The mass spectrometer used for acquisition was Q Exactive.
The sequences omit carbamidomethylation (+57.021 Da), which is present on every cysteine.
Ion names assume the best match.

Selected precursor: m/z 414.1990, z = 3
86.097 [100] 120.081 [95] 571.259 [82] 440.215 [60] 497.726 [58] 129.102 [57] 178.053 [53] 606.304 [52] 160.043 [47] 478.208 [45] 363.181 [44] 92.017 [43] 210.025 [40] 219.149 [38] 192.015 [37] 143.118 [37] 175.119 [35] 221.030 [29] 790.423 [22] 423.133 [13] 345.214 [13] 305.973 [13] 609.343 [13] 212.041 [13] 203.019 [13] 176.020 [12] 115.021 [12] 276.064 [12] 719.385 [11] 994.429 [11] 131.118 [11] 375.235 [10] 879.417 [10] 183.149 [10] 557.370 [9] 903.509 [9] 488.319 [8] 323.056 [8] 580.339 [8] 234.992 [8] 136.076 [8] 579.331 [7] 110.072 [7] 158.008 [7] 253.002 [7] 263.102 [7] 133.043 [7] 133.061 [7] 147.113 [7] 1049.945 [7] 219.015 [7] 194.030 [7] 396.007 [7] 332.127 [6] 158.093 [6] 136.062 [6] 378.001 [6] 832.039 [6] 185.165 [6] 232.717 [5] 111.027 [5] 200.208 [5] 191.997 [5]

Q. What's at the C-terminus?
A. Arginine (R)

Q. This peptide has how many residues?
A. 10 residues long.

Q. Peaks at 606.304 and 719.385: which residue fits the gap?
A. Peak-to-peak difference 113.081; matches leucine or isoleucine (L/I), residue mass 113.084.

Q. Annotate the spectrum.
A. 86.097 -> imm. L/I, 120.081 -> imm. F, 133.043 -> imm. C(cam), 158.093 -> y1-NH3, 175.119 -> y1, 219.149 -> a2, 263.102 -> int(FD), 276.064 -> int(DC), 363.181 -> y3, 423.133 -> int(FDC), 440.215 -> y7++, 478.208 -> y4, 497.726 -> y8++, 571.259 -> y9++, 606.304 -> y5, 719.385 -> y6, 879.417 -> y7

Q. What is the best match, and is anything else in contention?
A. VFDCLKDGMR
ID confidence: near certain

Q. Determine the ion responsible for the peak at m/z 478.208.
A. Identity of m/z 478.208: y4 - the last 4 residues (DGMR), charge 1+.

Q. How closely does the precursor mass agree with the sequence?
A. Computed m/z 414.1986, giving +0.9 ppm error.

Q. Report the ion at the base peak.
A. The ion imm. L/I accounts for m/z 86.097: the immonium ion of leucine or isoleucine.